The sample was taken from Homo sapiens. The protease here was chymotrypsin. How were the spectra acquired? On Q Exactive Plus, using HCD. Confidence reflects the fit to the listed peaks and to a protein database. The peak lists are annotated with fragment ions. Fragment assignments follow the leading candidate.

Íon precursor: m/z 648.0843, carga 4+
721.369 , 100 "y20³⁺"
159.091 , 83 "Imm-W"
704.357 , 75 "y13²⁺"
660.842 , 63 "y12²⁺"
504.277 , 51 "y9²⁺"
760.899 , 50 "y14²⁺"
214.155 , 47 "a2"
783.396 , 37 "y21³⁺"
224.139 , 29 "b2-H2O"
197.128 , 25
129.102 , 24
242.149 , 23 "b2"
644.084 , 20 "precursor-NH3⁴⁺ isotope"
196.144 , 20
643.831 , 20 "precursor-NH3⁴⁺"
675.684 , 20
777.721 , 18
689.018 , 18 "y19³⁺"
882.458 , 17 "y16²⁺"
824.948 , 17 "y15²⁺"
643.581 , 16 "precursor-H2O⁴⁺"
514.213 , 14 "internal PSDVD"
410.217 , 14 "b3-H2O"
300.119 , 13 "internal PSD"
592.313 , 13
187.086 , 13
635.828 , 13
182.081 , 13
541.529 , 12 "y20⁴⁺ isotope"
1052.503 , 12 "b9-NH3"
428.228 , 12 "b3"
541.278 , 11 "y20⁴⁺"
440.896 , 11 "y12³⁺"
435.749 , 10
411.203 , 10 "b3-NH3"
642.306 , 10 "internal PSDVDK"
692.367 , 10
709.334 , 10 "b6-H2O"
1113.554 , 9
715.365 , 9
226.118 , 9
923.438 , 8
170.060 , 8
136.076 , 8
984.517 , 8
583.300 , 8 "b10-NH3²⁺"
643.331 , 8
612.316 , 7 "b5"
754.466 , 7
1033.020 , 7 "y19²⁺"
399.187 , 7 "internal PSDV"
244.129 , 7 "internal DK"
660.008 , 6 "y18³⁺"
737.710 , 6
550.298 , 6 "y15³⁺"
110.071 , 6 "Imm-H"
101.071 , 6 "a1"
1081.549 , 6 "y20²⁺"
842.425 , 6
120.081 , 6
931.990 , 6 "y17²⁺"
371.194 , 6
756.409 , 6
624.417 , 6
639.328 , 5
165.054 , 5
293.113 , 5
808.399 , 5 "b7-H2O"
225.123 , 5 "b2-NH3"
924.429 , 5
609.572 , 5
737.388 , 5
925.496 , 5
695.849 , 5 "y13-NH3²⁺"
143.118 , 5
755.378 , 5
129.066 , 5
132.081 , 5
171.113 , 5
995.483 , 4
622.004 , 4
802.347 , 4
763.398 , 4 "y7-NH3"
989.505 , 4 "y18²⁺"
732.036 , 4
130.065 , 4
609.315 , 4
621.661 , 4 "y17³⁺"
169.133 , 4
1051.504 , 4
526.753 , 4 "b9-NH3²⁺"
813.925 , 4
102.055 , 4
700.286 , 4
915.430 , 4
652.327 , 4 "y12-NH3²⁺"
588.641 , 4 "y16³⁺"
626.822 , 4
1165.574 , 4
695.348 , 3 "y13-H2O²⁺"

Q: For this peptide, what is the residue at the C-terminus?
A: H, histidine.

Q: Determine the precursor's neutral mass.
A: 2588.308 Da, which is the difference m/z − 1.00728 multiplied by 4.

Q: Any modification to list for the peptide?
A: Nope.

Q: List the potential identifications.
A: QLWPSDVDKLSPTDNLPRGSRAH
Match probability: 0.99
Runners-up: nothing close